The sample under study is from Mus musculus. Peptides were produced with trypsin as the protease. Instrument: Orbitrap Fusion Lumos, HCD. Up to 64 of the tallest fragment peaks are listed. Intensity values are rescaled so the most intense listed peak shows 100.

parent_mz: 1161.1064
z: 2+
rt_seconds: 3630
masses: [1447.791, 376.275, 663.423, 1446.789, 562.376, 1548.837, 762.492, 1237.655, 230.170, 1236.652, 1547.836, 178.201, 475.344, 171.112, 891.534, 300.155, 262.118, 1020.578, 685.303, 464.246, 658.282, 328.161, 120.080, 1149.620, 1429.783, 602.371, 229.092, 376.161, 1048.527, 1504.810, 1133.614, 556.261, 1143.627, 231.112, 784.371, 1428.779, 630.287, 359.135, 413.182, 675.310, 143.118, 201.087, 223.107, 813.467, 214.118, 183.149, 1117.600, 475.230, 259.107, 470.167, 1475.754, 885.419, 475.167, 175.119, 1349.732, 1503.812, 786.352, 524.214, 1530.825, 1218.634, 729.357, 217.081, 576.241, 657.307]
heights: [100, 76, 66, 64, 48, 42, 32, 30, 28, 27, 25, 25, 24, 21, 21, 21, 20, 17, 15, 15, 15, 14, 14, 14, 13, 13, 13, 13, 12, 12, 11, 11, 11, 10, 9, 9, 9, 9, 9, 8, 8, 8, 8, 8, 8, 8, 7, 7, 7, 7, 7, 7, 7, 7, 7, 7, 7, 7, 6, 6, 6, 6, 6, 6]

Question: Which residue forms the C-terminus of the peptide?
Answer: K (lysine).

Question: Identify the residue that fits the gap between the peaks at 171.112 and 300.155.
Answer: Peak-to-peak difference 129.043; matches glutamate (E), residue mass 129.043.

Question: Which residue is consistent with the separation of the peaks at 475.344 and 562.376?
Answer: The gap amounts to 87.032; the matching residue is serine (S) at residue mass 87.032.

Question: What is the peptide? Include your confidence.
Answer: VAEFNNVTPLSEEEVTSVK[TMT6plex], 0.99

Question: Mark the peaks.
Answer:
1447.79 → y11+ M+1
376.28 → y1+
663.42 → y4+
1446.79 → y11+
562.38 → y3+
1548.84 → y12+ M+1
762.49 → y5+
1237.66 → y9+ M+1
230.17 → whole tag
1236.65 → y9+
1547.84 → y12+
475.34 → y2+
171.11 → b2+
891.53 → y6+
300.16 → b3+
262.12 → int. FN
1020.58 → y7+
685.30 → int. PLSEEE
658.28 → b6-NH3+
328.16 → int. NNV
120.08 → immonium F
1149.62 → y8+
1429.78 → y11-H2O+ M+1
229.09 → int. NN
376.16 → int. FNN
556.26 → int. PLSEE
1428.78 → y11-H2O+
675.31 → b6+
143.12 → a2+
201.09 → int. AE
214.12 → int. NV
475.23 → int. FNNV
475.17 → int. SEEE
1349.73 → y10+
1218.63 → y9-H2O+
217.08 → int. SE